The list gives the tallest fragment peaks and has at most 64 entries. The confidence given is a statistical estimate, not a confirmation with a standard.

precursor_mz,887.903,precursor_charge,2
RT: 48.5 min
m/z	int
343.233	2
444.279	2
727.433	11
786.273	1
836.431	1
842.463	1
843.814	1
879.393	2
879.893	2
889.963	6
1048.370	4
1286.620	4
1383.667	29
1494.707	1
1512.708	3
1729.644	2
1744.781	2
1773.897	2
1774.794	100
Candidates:
1. MMEPHC[+57.0215]FDPSVTPVK, probability 0.99
Theoretical neutral mass: 1773.7888 Da
Backbone bonds with an ion: 8 of 14
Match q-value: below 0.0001
Neutral mass: 1773.791 Da
Residues whose order the peaks leave open: H5-C6, P9-V11, P13-K15
Marked peaks: 343.233 is y(3)+, 444.279 is y(4)+, 727.433 is y(7)+, 842.463 is y(8)+, 1286.620 is y(11)+, 1383.667 is y(12)+, 1512.708 is y(13)+, 786.273 is b(6)+, 1048.370 is b(8)+, 1494.707 is y(13)-H2O+, 879.393 is prec-NH3++, 1774.794 is prec+, 879.893 is prec-NH3++ 13C

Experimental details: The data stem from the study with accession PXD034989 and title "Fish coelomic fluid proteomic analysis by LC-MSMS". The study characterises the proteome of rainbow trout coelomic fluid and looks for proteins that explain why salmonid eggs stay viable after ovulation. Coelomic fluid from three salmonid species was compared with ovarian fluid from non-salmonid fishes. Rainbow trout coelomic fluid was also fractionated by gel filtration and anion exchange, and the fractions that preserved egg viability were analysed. Digestion was done with trypsin. The measurements were made on timsTOF Pro.